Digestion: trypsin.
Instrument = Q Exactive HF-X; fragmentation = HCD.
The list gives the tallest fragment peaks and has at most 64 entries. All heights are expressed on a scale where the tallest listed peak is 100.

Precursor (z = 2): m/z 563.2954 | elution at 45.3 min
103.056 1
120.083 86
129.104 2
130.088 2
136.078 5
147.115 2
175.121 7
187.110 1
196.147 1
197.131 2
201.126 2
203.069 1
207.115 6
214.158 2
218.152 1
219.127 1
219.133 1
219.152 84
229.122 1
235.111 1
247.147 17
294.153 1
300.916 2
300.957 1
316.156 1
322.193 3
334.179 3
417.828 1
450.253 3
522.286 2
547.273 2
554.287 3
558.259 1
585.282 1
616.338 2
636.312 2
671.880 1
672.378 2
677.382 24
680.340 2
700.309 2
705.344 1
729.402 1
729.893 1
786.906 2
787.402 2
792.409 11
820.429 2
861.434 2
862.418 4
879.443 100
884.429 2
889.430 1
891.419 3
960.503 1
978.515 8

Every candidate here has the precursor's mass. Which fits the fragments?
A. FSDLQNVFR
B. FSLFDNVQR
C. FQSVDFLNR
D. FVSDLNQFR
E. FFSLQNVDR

Option D. b and y ions matched to peaks: 4 for A, 4 for B, 2 for C, 9 for D and 3 for E.

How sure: 99%
Labelled peaks: imm. F at 120.083 | y1 at 175.121 | internal VS at 187.110 | internal DL-CO at 201.126 | internal SD at 203.069 | a2 at 219.152 | internal DL at 229.122 | b2 at 247.147 | internal SDL at 316.156 | y2 at 322.193 | b3 at 334.179 | y3 at 450.253 | y4-NH3 at 547.273 | parent-H2O^2 at 554.287 | y5 at 677.382 | y6 at 792.409 | y7-H2O at 861.434 | y7-NH3 at 862.418 | y7 at 879.443 | y8-H2O at 960.503 | y8 at 978.515